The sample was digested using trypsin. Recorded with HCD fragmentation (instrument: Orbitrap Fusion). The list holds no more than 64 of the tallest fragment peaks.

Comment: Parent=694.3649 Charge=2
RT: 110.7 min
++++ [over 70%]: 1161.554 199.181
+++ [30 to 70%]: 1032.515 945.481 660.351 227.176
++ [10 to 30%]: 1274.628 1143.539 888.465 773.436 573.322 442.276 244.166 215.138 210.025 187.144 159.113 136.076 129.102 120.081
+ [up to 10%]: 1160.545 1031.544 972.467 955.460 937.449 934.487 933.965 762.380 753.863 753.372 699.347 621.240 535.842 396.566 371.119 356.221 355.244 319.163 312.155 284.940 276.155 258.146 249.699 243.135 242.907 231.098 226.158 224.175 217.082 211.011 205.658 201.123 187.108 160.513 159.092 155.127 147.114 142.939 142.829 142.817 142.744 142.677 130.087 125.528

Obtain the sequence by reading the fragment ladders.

Precursor (2+) at m/z 694.3649: neutral mass 1386.715 Da.

With water plus a proton (19.018) as the starting point, the y ladder from the C-terminus reads:
y1 155.127: +136.109 = K(+8.01)
y3 355.244: +200.117 = a gap that fits L/I + S, or T + V (order open)
y4 442.276: +87.032 = S
y5 573.322: +131.046 = M
y6 660.351: +87.029 = S
y7 773.436: +113.085 = L/I
y8 888.465: +115.029 = D
y9 945.481: +57.016 = G
y10 1032.515: +87.034 = S
y11 1161.554: +129.039 = E
y12 1274.628: +113.074 = L/I
What is left from the last y ion to MH+: 113.09 = L/I

b series (read from the N-terminus; start 1.007, a proton):
b2 227.176: +226.169 = possibly L/I + L/I
b3 356.221: +129.045 = E

That gives LLESGDLSMS{200.117}K(+8.01); these steps do not settle the rest. Leu and Ile weigh the same, so both are written L.

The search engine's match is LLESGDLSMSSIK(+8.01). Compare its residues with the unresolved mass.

SI weighs 200.116, for the gap of 200.117.
The whole peptide comes to 1386.716 Da, against 1386.715 measured.

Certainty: 0.99
Ions assigned: 155.127 (y1); 199.181 (a2); 201.123 (internal-LS); 215.138 (internal-LE-CO); 217.082 (internal-ES); 227.176 (b2); 243.135 (internal-LE); 355.244 (y3); 356.221 (b3); 442.276 (y4); 573.322 (y5); 660.351 (y6); 773.436 (y7); 888.465 (y8); 945.481 (y9); 1032.515 (y10); 1143.539 (y11-H2O); 1161.554 (y11); 1274.628 (y12)